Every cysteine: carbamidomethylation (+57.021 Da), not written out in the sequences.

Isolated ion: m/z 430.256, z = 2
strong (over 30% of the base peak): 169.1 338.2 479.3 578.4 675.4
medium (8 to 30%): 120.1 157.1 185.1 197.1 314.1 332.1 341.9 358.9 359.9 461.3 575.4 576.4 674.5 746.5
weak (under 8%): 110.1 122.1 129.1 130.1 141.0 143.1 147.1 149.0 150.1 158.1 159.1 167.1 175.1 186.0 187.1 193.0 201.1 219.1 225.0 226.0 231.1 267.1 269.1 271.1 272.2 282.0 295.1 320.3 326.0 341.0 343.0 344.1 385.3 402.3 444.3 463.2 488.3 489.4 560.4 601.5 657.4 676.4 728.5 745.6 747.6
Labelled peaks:
332.1,y2 +FR[Label:13C(6)15N(4)]
479.3,y3 +F
578.4,y4 +V
675.4,y5 +P
338.2,y5^2
746.5,y6 +A
314.1,y2-H2O
461.3,y3-H2O
560.4,y4-H2O
157.1,a2
185.1,y1 or b2
120.1,Imm-F
676.4,y5 13C
747.6,y6 13C
Top hit: IAPVFFR[Label:13C(6)15N(4)] [99%]
PTMs: a heavy SILAC label on R7; Formula: C37[13C]6H64N6[15N]4O8; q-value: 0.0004; Protein's organism: Homo sapiens; Order not shown by the fragments: F6-R7

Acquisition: Material from Homo sapiens was analysed. The study maps the human mitochondrial TOM complex interactome and identifies TRABD as a new interactor. In this dataset, HEK293 cells were treated with TRABD siRNA or non-targeting siRNA, SILAC labelled, and lysates were mixed to measure the effect of TRABD knockdown on the cellular proteome, in four biological replicates with a label switch. Conditions of this sample: strain: HEK293 Flp-In T-REx; material: whole cell lysate; medium: SILAC DMEM high glucose with 10% dialyzed FBS; time: 72 h after siRNA transfection; silac mix: TRABD siRNA versus non-targeting siRNA. Protease used: trypsin. MS instrument: Orbitrap Ascend | fragmentation: HCD. Expect fragment mass errors of up to 0.5 m/z.